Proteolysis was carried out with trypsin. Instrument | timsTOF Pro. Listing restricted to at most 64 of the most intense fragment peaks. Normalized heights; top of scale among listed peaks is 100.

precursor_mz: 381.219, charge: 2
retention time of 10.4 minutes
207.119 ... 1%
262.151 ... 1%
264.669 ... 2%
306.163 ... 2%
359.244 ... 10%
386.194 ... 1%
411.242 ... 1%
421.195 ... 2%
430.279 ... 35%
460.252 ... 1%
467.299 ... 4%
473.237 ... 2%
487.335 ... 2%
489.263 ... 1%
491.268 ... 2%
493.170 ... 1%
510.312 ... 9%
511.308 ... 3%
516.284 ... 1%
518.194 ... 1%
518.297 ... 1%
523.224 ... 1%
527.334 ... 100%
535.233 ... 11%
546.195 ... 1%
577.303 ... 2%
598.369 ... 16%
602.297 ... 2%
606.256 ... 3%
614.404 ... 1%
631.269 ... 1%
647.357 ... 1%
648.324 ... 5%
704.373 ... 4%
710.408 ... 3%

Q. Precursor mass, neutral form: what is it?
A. 760.423 Da; that is (m/z − 1.00728) times 2.

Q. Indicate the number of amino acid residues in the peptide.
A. Number of residues: 7.

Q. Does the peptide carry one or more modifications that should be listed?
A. No reportable modification.

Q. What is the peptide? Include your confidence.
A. YAPALAR (99%)

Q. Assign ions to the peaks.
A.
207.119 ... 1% ?
262.151 ... 1% ?
264.669 ... 2% ?
306.163 ... 2% ?
359.244 ... 10% y3+
386.194 ... 1% ?
411.242 ... 1% ?
421.195 ... 2% ?
430.279 ... 35% y4+
460.252 ... 1% ?
467.299 ... 4% ?
473.237 ... 2% ?
487.335 ... 2% ?
489.263 ... 1% ?
491.268 ... 2% ?
493.170 ... 1% ?
510.312 ... 9% ?
511.308 ... 3% ?
516.284 ... 1% b5+
518.194 ... 1% ?
518.297 ... 1% ?
523.224 ... 1% ?
527.334 ... 100% y5+
535.233 ... 11% ?
546.195 ... 1% ?
577.303 ... 2% ?
598.369 ... 16% y6+
602.297 ... 2% ?
606.256 ... 3% ?
614.404 ... 1% ?
631.269 ... 1% ?
647.357 ... 1% ?
648.324 ... 5% ?
704.373 ... 4% ?
710.408 ... 3% ?

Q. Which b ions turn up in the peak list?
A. b5.